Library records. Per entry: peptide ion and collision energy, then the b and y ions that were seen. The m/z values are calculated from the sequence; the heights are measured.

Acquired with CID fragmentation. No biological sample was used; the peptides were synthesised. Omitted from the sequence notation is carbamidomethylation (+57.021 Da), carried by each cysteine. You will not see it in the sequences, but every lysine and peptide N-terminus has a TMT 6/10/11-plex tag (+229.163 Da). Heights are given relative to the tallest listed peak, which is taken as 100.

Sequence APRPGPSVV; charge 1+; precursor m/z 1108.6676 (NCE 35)
[398.260, 2] b2|[401.239, 2] y4|[554.361, 44] b3|[555.314, 48] y6|
[651.414, 3] b4|[708.435, 11] b5|[711.415, 8] y7|[805.488, 2] b6|
[808.468, 100] y8|[892.520, 19] b7|[991.589, 36] b8

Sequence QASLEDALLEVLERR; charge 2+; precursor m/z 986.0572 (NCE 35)
[331.220, 4] y2|[358.229, 7] b1|[429.266, 6] b2|[516.298, 10] b3|
[549.835, 1] y9^2|[629.382, 7] b4|[672.415, 7] y5|[758.425, 19] b5|
[771.928, 2] y13^2|[801.458, 3] y6|[807.446, 3] y14^2|[873.452, 100] b6|
[899.001, 20] b14^2|[914.542, 2] y7|[944.489, 10] b7|[1027.626, 2] y8|
[1057.573, 15] b8|[1098.663, 68] y9|[1170.657, 9] b9|[1213.690, 9] y10|
[1299.699, 17] b10|[1342.733, 1] y11|[1398.768, 6] b11|[1455.817, 1] y12|
[1511.852, 4] b12|[1542.849, 1] y13|[1613.886, 1] y14|[1640.894, 11] b13|
[1796.996, 19] b14

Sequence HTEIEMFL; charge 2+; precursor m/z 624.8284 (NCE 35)
[279.170, 13] y2|[355.705, 3] b4^2|[410.211, 3] y3|[420.227, 38] b5^2|
[485.747, 100] b6^2|[539.253, 3] y4|[559.281, 70] b7^2|[597.319, 7] b3|
[710.403, 8] b4|[839.446, 16] b5|[970.487, 33] b6

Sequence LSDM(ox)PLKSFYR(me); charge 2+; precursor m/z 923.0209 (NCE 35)
[343.254, 8] b1|[352.198, 1] y2|[430.286, 6] b2|[499.266, 3] y3|
[528.824, 1] y6^2|[545.313, 100] b3|[577.350, 7] y7^2|[586.298, 8] y4|
[630.375, 1] b7^2|[650.868, 47] y8^2|[673.891, 2] b8^2|[692.349, 6] b4|
[708.381, 1] y9^2|[747.426, 2] b9^2|[751.897, 4] y10^2|[789.401, 2] b5|
[828.957, 4] b10^2|[902.485, 2] b6|[943.556, 4] y5|[1056.640, 1] y6|
[1153.693, 17] y7|[1259.743, 3] b7|[1300.729, 36] y8|[1415.755, 1] y9|
[1502.787, 5] y10|[1656.907, 4] b10

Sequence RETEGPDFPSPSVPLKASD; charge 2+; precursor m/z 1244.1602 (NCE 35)
[386.271, 2] b1|[571.835, 1] y9^2|[649.372, 3] y4|[745.404, 13] b4|
[794.925, 1] y13^2|[814.910, 3] b13^2|[843.451, 1] y14^2|[859.509, 34] y6|
[863.436, 1] b14^2|[871.962, 2] y15^2|[899.478, 2] b6|[919.978, 1] b15^2|
[958.577, 4] y7|[987.007, 2] y17^2|[1014.505, 100] b7|[1045.609, 2] y8|
[1098.607, 14] b16^2|[1134.125, 7] b17^2|[1142.662, 14] y9|[1161.574, 7] b8|
[1177.641, 27] b18^2|[1229.694, 3] y10|[1258.627, 1] b9|[1326.747, 9] y11|
[1345.659, 3] b10|[1473.815, 51] y12|[1529.743, 2] b12|[1628.812, 11] b13|
[1685.895, 2] y14|[1725.865, 1] b14|[1742.916, 6] y15

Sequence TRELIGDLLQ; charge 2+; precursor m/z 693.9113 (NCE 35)
[260.160, 2] y2|[421.768, 2] b5^2|[450.279, 2] b6^2|[487.319, 1] b2|
[507.793, 100] b7^2|[528.806, 1] y9^2|[564.335, 32] b8^2|[616.362, 3] b3|
[620.877, 31] b9^2|[658.377, 1] y6|[729.446, 2] b4|[842.530, 4] b5|
[899.551, 1] b6|[900.504, 1] y8|[1014.578, 7] b7|[1127.662, 8] b8|
[1240.746, 10] b9

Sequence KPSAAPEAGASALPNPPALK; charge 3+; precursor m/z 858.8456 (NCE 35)
[376.276, 2] y1|[377.755, 8] y5^2|[483.303, 7] y7^2|[489.360, 1] y2|
[539.845, 2] y8^2|[560.397, 1] y3|[570.345, 2] b7^2|[605.863, 1] b8^2|
[634.374, 1] b9^2|[657.450, 3] y4|[669.893, 5] b10^2|[713.409, 6] b11^2|
[748.927, 28] b12^2|[754.502, 11] y5|[805.469, 100] b13^2|[831.475, 2] y15^2|
[868.545, 1] y6|[902.512, 2] y17^2|[911.017, 10] b15^2|[913.587, 1] b5|
[965.598, 47] y7|[1078.682, 3] y8|[1100.130, 1] b19^2|[1149.719, 1] y9|
[1496.847, 1] b12|[1609.931, 4] b13